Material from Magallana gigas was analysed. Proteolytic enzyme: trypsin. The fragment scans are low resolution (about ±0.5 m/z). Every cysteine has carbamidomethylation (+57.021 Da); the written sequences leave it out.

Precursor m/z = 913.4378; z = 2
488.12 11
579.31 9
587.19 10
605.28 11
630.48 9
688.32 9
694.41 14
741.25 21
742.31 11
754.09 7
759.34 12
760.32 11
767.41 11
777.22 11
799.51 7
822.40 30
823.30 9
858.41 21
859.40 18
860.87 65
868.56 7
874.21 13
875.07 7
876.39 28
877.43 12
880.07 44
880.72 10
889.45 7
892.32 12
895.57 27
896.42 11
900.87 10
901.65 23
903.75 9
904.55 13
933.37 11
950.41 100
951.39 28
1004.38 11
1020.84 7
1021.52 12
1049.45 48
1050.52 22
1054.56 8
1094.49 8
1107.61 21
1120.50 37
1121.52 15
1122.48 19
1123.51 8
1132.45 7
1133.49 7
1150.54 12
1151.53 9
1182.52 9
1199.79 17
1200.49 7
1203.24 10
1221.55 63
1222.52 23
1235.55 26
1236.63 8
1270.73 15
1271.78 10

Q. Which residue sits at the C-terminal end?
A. Arginine, written R.

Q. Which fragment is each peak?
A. y4 at 579.31 | y5 +D at 694.41 | y6 +Q at 822.40 | y7 +Q at 950.41 | y8 +V at 1049.45 | y9 +A at 1120.50 | y10 +T at 1221.55 | b5 at 605.28 | b7 +TA at 777.22 | b8 +V at 876.39 | b9 +Q at 1004.38 | b10 +Q at 1132.45 | y7-NH3 at 933.37 | b4-H2O at 488.12 | b5-H2O at 587.19 | b6-H2O at 688.32 | b7-H2O at 759.34 | b8-H2O at 858.41 | precursor-H2O++ at 904.55 | y6 13C at 823.30 | b8 13C at 877.43 | y7 13C at 951.39 | y8 13C at 1050.52 | y9 13C at 1121.52 | y10 13C at 1222.52

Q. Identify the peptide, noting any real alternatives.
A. EFNDVTAVQQDQLYR
Match probability: 99%

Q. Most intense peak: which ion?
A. What appears at m/z 950.41 is y7, namely the last 7 residues (QQDQLYR), charge 1+.